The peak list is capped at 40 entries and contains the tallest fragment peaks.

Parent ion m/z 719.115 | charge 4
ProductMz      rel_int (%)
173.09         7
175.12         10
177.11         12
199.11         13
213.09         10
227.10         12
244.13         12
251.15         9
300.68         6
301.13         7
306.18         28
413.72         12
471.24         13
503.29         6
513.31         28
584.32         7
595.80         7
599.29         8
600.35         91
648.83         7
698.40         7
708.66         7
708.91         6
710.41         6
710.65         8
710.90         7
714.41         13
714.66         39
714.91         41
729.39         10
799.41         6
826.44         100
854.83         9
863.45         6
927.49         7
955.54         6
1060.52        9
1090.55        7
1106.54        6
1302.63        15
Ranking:
- (cam)-LYHLSQFNHVFKPDYTPEPSQIR, 60%
- LYH(cam)LSQFNHVFKPDYTPEPSQIR, 15%
- something else, 25%
Too few site-determining ions to place the modification firmly.
Measured neutral mass: 2872.431 Da
Fragment annotation for the first candidate: y1+ (175.12), int. TP (199.11), int. PD (213.09), int. PE (227.10), int. HL (251.15), y5++ (300.68), int. YH (301.13), a2+ (306.18), y7++ (413.72), b3+ (471.24), y4+ (503.29), b4+ (584.32), b9++ (599.29), y5+ (600.35), b10++ (648.83), y6+ (729.39), b6+ (799.41), y7+ (826.44), y8+ (927.49), b8+ (1060.52), y9+ (1090.55), y11+ (1302.63)

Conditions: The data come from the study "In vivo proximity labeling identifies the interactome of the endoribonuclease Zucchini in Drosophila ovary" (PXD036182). Taxon: Drosophila melanogaster. Conditions of this sample: material: ovary; genotype: transgenic Zucchini-TurboID; treatment: bait: Zucchini-TurboID; extract: streptavidin-enriched biotinylated peptides. The proteins were cleaved with trypsin. Acquisition details: instrument Orbitrap Eclipse, fragmentation HCD.